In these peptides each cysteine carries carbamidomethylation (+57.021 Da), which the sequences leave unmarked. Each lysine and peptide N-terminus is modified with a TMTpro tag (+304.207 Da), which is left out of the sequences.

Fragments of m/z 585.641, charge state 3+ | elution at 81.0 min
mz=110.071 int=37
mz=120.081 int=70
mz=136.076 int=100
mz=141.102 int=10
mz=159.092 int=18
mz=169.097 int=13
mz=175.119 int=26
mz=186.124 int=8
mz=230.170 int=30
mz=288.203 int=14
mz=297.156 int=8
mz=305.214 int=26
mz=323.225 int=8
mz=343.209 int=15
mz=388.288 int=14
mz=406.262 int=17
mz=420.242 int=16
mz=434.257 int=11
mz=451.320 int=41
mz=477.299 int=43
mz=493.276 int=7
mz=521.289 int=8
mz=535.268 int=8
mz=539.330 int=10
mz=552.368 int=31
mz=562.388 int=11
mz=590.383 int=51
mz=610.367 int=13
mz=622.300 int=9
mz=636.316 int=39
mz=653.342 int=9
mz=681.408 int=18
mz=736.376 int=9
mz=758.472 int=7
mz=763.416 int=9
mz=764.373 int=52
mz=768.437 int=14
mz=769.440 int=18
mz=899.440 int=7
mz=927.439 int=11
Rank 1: DTDQYFETK (very strong, 99%)
Elemental formula: C66[13C]14H121N13[15N]4O26; Intensity explained: 49%; Bond coverage: 8 of 8; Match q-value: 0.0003; Taxon: Homo sapiens; Order not shown by the fragments: none
Peak labels:
Y immonium 136.076
F immonium 120.081
b(4) 764.373
y(1) 451.320
b(3) 636.316
y(2) 552.368
intact tag 305.214
y(3) 681.408
b(1) 420.242
b(5) 927.439
a(4) 736.376
b(2) 521.289
a(5) 899.440

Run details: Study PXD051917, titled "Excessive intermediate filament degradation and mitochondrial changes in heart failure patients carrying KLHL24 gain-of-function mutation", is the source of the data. The origin of the sample is Homo sapiens. The proteins underwent trypsin digestion. Instrument used: Orbitrap Exploris 480. Fragmentation used: HCD.